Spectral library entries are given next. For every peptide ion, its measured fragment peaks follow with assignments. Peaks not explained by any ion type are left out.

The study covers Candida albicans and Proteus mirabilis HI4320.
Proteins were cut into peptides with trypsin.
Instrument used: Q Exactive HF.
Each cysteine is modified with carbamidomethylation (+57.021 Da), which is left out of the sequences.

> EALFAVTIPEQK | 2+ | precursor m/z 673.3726
120.0810 49 imm F
129.1025 10 y1-H2O
147.1133 7 y1
173.0924 20 a2
183.0769 14 b2-H2O
199.1080 7 internal PE-CO
201.0871 46 b2
219.1131 9 internal FA
227.1029 16 internal PE
233.1649 13 internal LF-CO
257.1612 12 y2-H2O
258.1447 17 y2-NH3
261.1594 7 internal LF
275.1711 19 y2
296.1604 7 b3-H2O
314.1714 12 b3
332.1980 8 internal ALF
355.1609 39 internal PEQ
468.2449 13 internal IPEQ
501.2670 100 y4
614.3523 7 y5
814.4615 6 y7
885.5023 6 y8
Assignment confidence: 0.99

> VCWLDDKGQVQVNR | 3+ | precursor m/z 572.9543
159.0915 72 imm W
175.1190 54 y1
232.1115 22 a2
260.1061 45 b2
289.1618 28 y2
388.2298 21 y3
516.2883 40 y4
615.3562 41 y5
743.4173 19 y6
783.4113 17 y7-NH3
800.4368 100 y7
928.5284 21 y8
1158.5916 26 y10
Assignment confidence: 0.99